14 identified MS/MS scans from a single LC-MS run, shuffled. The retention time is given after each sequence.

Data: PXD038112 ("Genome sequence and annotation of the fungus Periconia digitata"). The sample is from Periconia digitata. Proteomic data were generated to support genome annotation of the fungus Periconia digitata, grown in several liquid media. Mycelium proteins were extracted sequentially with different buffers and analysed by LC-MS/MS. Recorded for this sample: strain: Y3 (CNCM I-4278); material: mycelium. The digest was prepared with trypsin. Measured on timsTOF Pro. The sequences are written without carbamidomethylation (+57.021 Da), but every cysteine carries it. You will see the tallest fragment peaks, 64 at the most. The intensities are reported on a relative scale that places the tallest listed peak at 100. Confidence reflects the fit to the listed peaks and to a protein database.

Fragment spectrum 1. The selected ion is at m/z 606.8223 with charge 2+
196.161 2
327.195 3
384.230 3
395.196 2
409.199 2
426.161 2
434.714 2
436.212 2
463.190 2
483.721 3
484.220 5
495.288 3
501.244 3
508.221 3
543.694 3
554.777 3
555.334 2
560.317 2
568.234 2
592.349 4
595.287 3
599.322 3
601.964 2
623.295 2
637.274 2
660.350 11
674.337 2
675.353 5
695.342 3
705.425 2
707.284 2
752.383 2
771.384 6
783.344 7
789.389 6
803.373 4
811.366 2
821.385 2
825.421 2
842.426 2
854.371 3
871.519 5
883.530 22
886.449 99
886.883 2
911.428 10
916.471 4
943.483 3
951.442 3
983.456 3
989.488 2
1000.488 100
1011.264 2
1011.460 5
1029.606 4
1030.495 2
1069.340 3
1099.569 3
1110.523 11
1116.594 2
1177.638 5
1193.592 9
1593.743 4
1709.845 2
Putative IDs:
1) LVNPEALEEAK - near certain
Annotated peaks: 327.20: b3 | 395.20: y7++ | 434.71: y8-H2O++ | 660.35: y6 | 771.38: y7-H2O | 789.39: y7 | 886.45: y8 | 983.46: y9-NH3 | 1000.49: y9 | 1099.57: y10
Retention time: 22.6 min

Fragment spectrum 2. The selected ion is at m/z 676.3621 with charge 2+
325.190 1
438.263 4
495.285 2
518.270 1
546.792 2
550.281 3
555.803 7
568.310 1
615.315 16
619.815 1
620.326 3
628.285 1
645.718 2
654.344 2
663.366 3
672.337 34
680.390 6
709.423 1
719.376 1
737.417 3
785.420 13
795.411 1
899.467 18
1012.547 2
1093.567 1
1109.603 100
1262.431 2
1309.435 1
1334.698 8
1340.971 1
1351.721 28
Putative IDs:
1) LEPLNLGPGGGATR - near certain
Annotated peaks: 518.27: y6 | 546.79: y12-NH3++ | 550.28: b5-NH3 | 615.32: y7 | 619.82: y13++ | 663.37: b6-NH3 | 672.34: y8 | 680.39: b6 | 709.42: a7 | 737.42: b7 | 785.42: y9 | 899.47: y10 | 1012.55: y11 | 1109.60: y12 | 1351.72: prec
Retention time: 25.9 min

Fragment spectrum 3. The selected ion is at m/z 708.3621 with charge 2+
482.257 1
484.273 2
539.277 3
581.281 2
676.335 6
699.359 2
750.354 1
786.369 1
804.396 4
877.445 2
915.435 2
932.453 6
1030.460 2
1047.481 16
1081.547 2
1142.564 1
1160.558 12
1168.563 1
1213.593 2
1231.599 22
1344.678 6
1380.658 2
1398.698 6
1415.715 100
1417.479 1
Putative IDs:
1) ALAIDQQHGFSTK - near certain
Annotated peaks: 482.26: y4 | 484.27: b5 | 539.28: y5 | 676.34: y6 | 699.36: prec-H2O++ | 804.40: y7 | 877.45: b8 | 915.44: y8-NH3 | 932.45: y8 | 1030.46: y9-NH3 | 1047.48: y9 | 1160.56: y10 | 1168.56: b11 | 1213.59: y11-H2O | 1231.60: y11 | 1344.68: y12 | 1415.72: prec
Retention time: 16.5 min

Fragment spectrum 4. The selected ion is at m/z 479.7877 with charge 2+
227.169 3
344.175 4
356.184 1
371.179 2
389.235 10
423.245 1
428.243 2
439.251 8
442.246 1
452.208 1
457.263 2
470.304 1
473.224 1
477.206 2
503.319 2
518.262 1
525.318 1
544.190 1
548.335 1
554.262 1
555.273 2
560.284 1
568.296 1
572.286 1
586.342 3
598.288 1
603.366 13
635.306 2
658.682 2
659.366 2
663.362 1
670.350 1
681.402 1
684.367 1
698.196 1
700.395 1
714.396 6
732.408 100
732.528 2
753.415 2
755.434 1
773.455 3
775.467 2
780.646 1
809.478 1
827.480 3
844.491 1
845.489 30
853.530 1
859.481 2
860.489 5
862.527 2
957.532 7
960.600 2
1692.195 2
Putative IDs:
1) LLETILEK - very likely
Annotated peaks: 389.24: y3 | 423.25: y7++ | 439.25: b4-H2O | 457.26: b4 | 586.34: y5-NH3 | 603.37: y5 | 714.40: y6-H2O | 732.41: y6 | 827.48: y7-H2O | 845.49: y7
Retention time: 29.0 min

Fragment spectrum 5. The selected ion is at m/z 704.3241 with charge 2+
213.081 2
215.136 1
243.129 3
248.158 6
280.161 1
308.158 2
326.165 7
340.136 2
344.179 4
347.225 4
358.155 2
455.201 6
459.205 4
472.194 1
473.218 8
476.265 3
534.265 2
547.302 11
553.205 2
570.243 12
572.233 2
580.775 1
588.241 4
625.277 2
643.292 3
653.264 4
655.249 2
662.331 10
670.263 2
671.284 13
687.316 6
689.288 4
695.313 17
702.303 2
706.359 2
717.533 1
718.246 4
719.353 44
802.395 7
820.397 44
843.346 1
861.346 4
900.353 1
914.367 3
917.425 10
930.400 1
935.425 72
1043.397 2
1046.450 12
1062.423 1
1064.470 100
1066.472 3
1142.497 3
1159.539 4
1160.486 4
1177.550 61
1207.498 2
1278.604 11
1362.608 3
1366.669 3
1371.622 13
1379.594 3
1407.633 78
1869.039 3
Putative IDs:
1) ETIEDTGDAEVTK - near certain
Annotated peaks: 215.14: TI internal | 248.16: y2 | 326.17: b3-H2O | 344.18: b3 | 347.23: y3 | 358.16: IED internal | 455.20: b4-H2O | 459.21: y9-H2O++ | 473.22: b4 | 476.27: y4 | 547.30: y5 | 570.24: b5-H2O | 580.78: y11-NH3++ | 588.24: b5 | 662.33: y6 | 671.28: b6-H2O | 689.29: b6 | 695.31: prec-H2O++ | 719.35: y7 | 802.40: y8-H2O | 820.40: y8 | 843.35: b8-H2O | 861.35: b8 | 914.37: b9-H2O | 917.43: y9-H2O | 935.43: y9 | 1043.40: b10-H2O | 1046.45: y10-H2O | 1064.47: y10 | 1142.50: b11-H2O | 1159.54: y11-H2O | 1160.49: b11 | 1177.55: y11 | 1278.60: y12 | 1407.63: prec
Retention time: 14.5 min

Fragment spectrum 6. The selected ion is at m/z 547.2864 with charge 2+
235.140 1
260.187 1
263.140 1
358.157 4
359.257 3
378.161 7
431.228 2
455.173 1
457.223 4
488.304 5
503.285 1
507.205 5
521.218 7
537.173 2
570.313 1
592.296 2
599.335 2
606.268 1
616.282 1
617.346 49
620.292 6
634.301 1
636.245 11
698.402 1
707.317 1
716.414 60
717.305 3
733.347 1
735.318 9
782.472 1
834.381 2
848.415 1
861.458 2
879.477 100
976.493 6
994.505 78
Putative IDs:
1) VDYVEEVIK - near certain
Annotated peaks: 358.16: VEE internal | 378.16: b3 | 457.22: VEEV internal | 488.30: y4 | 507.21: DYVE internal | 521.22: YVEE internal | 599.34: y5-H2O | 606.27: b5 | 617.35: y5 | 698.40: y6-H2O | 707.32: a6 | 716.41: y6 | 717.31: b6-H2O | 735.32: b6 | 834.38: b7 | 861.46: y7-H2O | 879.48: y7 | 976.49: y8-H2O | 994.51: y8
Retention time: 28.1 min

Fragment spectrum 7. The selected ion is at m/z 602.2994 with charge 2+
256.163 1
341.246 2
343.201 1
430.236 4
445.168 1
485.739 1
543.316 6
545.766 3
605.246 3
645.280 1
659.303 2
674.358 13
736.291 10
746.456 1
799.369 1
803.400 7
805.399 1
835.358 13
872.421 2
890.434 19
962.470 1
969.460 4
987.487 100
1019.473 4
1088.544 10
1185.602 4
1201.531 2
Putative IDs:
1) LAALVMDEADR - near certain
Annotated peaks: 256.16: b3 | 545.77: y10++ | 605.25: y5 | 736.29: y6 | 835.36: y7 | 1019.47: y9
Retention time: 26.0 min

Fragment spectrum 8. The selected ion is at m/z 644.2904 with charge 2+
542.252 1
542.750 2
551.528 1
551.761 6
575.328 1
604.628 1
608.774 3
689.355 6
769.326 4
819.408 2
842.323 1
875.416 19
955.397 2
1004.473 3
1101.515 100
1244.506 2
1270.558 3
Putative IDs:
1) ADPEGEDQIWK - near certain
Annotated peaks: 542.25: y9-H2O++ | 542.75: y9-NH3++ | 608.77: y10++ | 689.36: y5 | 842.32: b8 | 875.42: y7 | 955.40: b9 | 1004.47: y8 | 1101.52: y9
Retention time: 21.2 min

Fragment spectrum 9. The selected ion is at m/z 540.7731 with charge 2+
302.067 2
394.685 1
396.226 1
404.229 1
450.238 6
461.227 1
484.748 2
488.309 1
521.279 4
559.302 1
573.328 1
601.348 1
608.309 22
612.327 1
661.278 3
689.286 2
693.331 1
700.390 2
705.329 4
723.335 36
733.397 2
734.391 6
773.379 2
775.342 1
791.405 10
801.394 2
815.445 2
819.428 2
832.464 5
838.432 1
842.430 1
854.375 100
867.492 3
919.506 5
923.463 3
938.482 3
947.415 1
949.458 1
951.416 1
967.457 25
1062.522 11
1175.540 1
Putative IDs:
1) ILMDSAFQR - near certain
Annotated peaks: 450.24: y3 | 521.28: y4 | 608.31: y5 | 705.33: y6-H2O | 723.34: y6 | 854.38: y7 | 967.46: y8
Retention time: 26.0 min

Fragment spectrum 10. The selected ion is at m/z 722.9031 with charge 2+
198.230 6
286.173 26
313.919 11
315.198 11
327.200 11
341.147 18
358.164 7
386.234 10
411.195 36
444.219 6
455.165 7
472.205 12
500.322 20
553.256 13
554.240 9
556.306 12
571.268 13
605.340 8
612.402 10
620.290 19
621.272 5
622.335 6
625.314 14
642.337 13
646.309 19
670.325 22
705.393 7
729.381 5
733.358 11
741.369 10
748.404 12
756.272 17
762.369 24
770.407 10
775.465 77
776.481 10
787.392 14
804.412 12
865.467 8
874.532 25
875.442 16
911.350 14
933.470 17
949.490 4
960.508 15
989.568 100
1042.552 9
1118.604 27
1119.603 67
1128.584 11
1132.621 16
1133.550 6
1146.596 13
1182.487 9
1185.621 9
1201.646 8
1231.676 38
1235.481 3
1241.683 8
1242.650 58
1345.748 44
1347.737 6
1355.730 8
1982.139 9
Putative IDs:
1) VNIEDVYLLAAPK - near certain
Annotated peaks: 315.20: y3 | 327.20: b3 | 386.23: y4 | 553.26: b5-H2O | 554.24: b5-NH3 | 571.27: b5 | 612.40: y6 | 642.34: a6 | 670.33: b6 | 775.47: y7 | 874.53: y8 | 989.57: y9 | 1042.55: b9-NH3 | 1118.60: y10 | 1201.65: b11 | 1231.68: y11 | 1345.75: y12
Retention time: 36.9 min

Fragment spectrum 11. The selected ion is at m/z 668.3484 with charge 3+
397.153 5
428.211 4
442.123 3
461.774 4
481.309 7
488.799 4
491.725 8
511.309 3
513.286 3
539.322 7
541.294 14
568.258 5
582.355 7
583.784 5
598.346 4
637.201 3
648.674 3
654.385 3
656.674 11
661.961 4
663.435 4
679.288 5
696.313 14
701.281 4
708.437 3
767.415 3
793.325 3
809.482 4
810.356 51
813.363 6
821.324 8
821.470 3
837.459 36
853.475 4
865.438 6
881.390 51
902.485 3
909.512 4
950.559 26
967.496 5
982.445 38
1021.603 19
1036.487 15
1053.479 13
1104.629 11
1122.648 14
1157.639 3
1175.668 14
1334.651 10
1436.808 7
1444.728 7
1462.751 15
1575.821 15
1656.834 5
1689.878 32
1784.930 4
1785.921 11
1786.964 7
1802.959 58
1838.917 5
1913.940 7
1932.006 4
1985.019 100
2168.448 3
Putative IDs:
1) AELNIKPALATANQEYEK - near certain
Annotated peaks: 428.21: b4 | 491.73: y8++ | 511.31: b10++ | 541.29: b5 | 568.26: y4 | 583.78: y10++ | 679.29: y5-NH3 | 696.31: y5 | 793.33: y6-NH3 | 810.36: y6 | 881.39: y7 | 950.56: b9 | 982.45: y8 | 1021.60: b10 | 1053.48: y9 | 1104.63: b11-H2O | 1122.65: b11 | 1175.67: b12-H2O | 1334.65: y12 | 1444.73: y13-H2O | 1462.75: y13 | 1575.82: y14 | 1689.88: y15 | 1784.93: y16-H2O | 1785.92: y16-NH3 | 1802.96: y16 | 1838.92: b17-H2O | 1932.01: y17
Retention time: 24.5 min

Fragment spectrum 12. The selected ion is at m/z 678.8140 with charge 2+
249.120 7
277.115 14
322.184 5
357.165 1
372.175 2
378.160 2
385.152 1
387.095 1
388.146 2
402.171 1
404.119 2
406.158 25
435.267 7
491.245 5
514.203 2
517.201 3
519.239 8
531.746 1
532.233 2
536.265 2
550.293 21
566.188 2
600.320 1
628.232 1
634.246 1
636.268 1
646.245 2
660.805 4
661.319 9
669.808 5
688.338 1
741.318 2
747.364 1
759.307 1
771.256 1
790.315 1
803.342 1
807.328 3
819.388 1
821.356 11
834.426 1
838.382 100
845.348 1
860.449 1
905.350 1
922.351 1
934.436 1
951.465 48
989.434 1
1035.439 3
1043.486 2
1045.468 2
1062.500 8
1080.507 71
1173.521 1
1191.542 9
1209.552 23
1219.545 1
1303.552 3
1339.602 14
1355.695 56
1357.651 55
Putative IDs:
1) FEELCQDLFR - near certain
Annotated peaks: 249.12: a2 | 277.12: b2 | 322.18: y2 | 372.18: EEL internal | 378.16: a3 | 388.15: b3-H2O | 404.12: CQD internal | 406.16: b3 | 435.27: y3 | 491.25: a4 | 517.20: LCQD internal | 519.24: b4 | 531.75: y8-H2O++ | 550.29: y4 | 661.32: y5-NH3 | 669.81: prec-H2O++ | 807.33: b6 | 821.36: y6-NH3 | 838.38: y6 | 922.35: b7 | 934.44: y7-NH3 | 951.47: y7 | 1035.44: b8 | 1062.50: y8-H2O | 1080.51: y8 | 1191.54: y9-H2O | 1209.55: y9
Retention time: 32.3 min

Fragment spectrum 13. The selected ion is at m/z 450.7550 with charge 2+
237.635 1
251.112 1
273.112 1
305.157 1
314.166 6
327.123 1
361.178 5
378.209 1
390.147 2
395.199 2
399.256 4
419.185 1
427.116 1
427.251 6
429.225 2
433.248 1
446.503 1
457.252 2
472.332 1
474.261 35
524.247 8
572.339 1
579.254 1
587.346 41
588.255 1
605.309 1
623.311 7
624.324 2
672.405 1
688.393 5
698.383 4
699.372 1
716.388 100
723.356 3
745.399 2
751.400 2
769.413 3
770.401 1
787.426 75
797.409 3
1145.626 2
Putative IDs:
1) LAEILADR - near certain
Annotated peaks: 237.64: y4++ | 273.11: y2-NH3 | 314.17: b3 | 361.18: y3 | 399.26: a4 | 427.25: b4 | 474.26: y4 | 587.35: y5 | 698.38: y6-H2O | 716.39: y6 | 769.41: y7-H2O | 770.40: y7-NH3 | 787.43: y7
Retention time: 21.2 min

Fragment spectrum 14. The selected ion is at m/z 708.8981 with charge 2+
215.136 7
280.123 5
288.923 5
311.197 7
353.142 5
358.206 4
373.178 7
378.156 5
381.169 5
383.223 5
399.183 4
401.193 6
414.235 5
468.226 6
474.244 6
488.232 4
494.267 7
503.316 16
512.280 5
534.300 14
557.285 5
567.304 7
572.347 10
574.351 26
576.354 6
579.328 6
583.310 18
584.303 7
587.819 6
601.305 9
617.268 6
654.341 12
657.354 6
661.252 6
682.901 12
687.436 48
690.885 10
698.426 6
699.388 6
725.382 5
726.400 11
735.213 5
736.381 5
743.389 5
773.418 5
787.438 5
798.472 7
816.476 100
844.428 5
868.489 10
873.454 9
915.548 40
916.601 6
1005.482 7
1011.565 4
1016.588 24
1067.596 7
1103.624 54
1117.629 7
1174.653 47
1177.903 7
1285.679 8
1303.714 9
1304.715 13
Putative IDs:
1) LEASTVELAALTAK - near certain
Annotated peaks: 215.14: a2 | 503.32: y5 | 574.35: y6 | 579.33: y12-NH3++ | 583.31: b6-H2O | 687.44: y7 | 798.47: y8-H2O | 816.48: y8 | 915.55: y9 | 1016.59: y10 | 1103.62: y11 | 1174.65: y12 | 1285.68: y13-H2O | 1303.71: y13 | 1304.72: y13 isotope
Retention time: 31.2 min